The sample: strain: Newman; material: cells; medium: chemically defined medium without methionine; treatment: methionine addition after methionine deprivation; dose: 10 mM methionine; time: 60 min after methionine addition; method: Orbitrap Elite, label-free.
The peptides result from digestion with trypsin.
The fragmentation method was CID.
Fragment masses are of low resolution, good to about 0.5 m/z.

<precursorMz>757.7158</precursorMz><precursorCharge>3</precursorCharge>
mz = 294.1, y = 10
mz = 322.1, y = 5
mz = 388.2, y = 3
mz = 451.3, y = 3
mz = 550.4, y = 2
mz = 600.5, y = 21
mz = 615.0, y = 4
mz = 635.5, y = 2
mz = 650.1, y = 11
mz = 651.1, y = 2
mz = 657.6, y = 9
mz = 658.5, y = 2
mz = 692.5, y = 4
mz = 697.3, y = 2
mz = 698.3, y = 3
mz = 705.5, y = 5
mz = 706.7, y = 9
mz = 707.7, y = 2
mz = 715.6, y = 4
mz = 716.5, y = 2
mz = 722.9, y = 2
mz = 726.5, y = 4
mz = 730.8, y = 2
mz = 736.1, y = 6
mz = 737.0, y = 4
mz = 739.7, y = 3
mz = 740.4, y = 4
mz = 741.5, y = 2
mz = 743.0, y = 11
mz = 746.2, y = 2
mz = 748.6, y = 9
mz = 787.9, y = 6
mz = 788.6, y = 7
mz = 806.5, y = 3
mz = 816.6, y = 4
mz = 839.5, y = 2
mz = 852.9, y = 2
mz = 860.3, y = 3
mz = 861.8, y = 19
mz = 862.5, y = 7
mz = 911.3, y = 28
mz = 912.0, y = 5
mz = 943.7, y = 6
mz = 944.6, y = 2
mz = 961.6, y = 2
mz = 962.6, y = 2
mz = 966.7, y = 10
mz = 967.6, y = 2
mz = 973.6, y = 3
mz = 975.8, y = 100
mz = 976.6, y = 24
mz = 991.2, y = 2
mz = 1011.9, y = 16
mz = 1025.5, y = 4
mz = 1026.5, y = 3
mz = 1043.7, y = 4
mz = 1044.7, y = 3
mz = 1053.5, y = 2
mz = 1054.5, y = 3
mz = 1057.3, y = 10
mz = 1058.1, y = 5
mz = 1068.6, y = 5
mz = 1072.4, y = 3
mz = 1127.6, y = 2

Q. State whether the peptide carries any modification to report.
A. Yes, record carbamidomethylation on the N-terminus and oxidation on M5.

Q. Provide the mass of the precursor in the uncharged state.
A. It is 2270.126 Da, since (m/z − 1.00728) × 3 gives that value.

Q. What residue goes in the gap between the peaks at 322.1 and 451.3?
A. Peak-to-peak difference 129.2; matches glutamate (E), residue mass 129.0.

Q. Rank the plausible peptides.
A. [+57.0215]-TYEVM[+15.9949]YIVRPNIEEDAKK
Reliability: 85%
Next best: another sequence or form (15%)

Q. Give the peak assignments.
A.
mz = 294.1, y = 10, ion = a2
mz = 322.1, y = 5, ion = b2
mz = 388.2, y = 3, ion = n/a
mz = 451.3, y = 3, ion = b3
mz = 550.4, y = 2, ion = b4
mz = 600.5, y = 21, ion = y10^2
mz = 615.0, y = 4, ion = b9^2
mz = 635.5, y = 2, ion = n/a
mz = 650.1, y = 11, ion = y11^2
mz = 651.1, y = 2, ion = n/a
mz = 657.6, y = 9, ion = n/a
mz = 658.5, y = 2, ion = n/a
mz = 692.5, y = 4, ion = n/a
mz = 697.3, y = 2, ion = b5
mz = 698.3, y = 3, ion = n/a
mz = 705.5, y = 5, ion = n/a
mz = 706.7, y = 9, ion = y12^2
mz = 707.7, y = 2, ion = n/a
mz = 715.6, y = 4, ion = n/a
mz = 716.5, y = 2, ion = n/a
mz = 722.9, y = 2, ion = n/a
mz = 726.5, y = 4, ion = n/a
mz = 730.8, y = 2, ion = n/a
mz = 736.1, y = 6, ion = n/a
mz = 737.0, y = 4, ion = n/a
mz = 739.7, y = 3, ion = n/a
mz = 740.4, y = 4, ion = n/a
mz = 741.5, y = 2, ion = n/a
mz = 743.0, y = 11, ion = n/a
mz = 746.2, y = 2, ion = n/a
mz = 748.6, y = 9, ion = n/a
mz = 787.9, y = 6, ion = y13^2
mz = 788.6, y = 7, ion = n/a
mz = 806.5, y = 3, ion = n/a
mz = 816.6, y = 4, ion = n/a
mz = 839.5, y = 2, ion = n/a
mz = 852.9, y = 2, ion = n/a
mz = 860.3, y = 3, ion = b6
mz = 861.8, y = 19, ion = y14^2
mz = 862.5, y = 7, ion = n/a
mz = 911.3, y = 28, ion = y15^2
mz = 912.0, y = 5, ion = n/a
mz = 943.7, y = 6, ion = n/a
mz = 944.6, y = 2, ion = n/a
mz = 961.6, y = 2, ion = n/a
mz = 962.6, y = 2, ion = n/a
mz = 966.7, y = 10, ion = y16-H2O^2
mz = 967.6, y = 2, ion = n/a
mz = 973.6, y = 3, ion = b7
mz = 975.8, y = 100, ion = y16^2
mz = 976.6, y = 24, ion = n/a
mz = 991.2, y = 2, ion = n/a
mz = 1011.9, y = 16, ion = n/a
mz = 1025.5, y = 4, ion = n/a
mz = 1026.5, y = 3, ion = n/a
mz = 1043.7, y = 4, ion = y9
mz = 1044.7, y = 3, ion = y9 isotope
mz = 1053.5, y = 2, ion = n/a
mz = 1054.5, y = 3, ion = n/a
mz = 1057.3, y = 10, ion = y17^2
mz = 1058.1, y = 5, ion = n/a
mz = 1068.6, y = 5, ion = n/a
mz = 1072.4, y = 3, ion = b8
mz = 1127.6, y = 2, ion = n/a

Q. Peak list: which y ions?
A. y9, y10, y11, y12, y13, y14, y15, y16 and y17.